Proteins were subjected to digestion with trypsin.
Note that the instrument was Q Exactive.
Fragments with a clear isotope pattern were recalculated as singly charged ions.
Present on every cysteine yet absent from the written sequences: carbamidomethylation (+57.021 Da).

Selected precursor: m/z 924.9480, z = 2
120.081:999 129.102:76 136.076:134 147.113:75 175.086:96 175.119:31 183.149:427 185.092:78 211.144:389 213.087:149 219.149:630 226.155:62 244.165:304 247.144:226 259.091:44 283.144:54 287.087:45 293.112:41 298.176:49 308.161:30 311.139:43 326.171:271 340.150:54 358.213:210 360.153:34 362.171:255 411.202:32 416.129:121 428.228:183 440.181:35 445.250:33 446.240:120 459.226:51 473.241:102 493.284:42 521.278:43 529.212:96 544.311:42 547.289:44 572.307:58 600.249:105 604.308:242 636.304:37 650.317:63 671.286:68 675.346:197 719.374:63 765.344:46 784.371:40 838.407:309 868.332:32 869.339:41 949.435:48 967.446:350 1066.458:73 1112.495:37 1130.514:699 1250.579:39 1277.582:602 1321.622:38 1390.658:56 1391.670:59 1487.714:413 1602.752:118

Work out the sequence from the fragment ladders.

Precursor neutral mass is 1847.881 Da (m/z 924.9480, charge state 2+).

y ions, from the C-terminus, starting at water plus a proton (19.018):
y1 147.113: +128.095 = K
y2 244.165: +97.052 = P
y 446.240: +202.075 = a gap, perhaps A + M, or D + S
y 547.289: +101.049 = T
y 604.308: +57.019 = G
y 675.346: +71.038 = A
y 838.407: +163.061 = Y
y 967.446: +129.039 = E
y 1130.514: +163.068 = Y
y 1277.582: +147.068 = F
y 1390.658: +113.076 = L/I
y 1487.714: +97.056 = P
y 1602.752: +115.038 = D
Remainder from the last y ion to MH+: 246.14 = a gap, perhaps F + V

b-ion series, N-terminus onward, starting at 1.007 (a proton):
b2 247.144: +246.137 = a gap, perhaps F + V
b3 362.171: +115.027 = D
b4 459.226: +97.055 = P
b5 572.307: +113.081 = L/I
b6 719.374: +147.067 = F

Sequence with mass gaps: (246.137 Da)DPLFYEYAGT(202.075 Da)PK. L is written for L/I.

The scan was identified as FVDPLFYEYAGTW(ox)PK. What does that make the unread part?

246.137 Da is FV, whose residues add up to 246.137.
202.075 Da is W(ox), whose residues add up to 202.074.
Calculated mass 1847.877 Da; observed 1847.881 Da.

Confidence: fairly high, 90%
Peak assignments:
120.081 F immonium
129.102 y1-H2O
136.076 Y immonium
147.113 y1
183.149 PL-CO internal
185.092 DP-CO internal
211.144 PL internal
213.087 DP internal
219.149 a2
226.155 y2-H2O
244.165 y2
247.144 b2
283.144 FY-CO internal
293.112 YE internal
311.139 FY internal
326.171 DPL internal
358.213 PLF internal
362.171 b3
428.228 y3-H2O
440.181 FYE internal
446.240 y3
459.226 b4
473.241 DPLF internal
521.278 PLFY internal
544.311 a5
547.289 y4
572.307 b5
604.308 y5
650.317 PLFYE internal
675.346 y6
719.374 b6
838.407 y7
949.435 y8-H2O
967.446 y8
1112.495 y9-H2O
1130.514 y9
1277.582 y10
1390.658 y11
1391.670 y11 isotope
1487.714 y12
1602.752 y13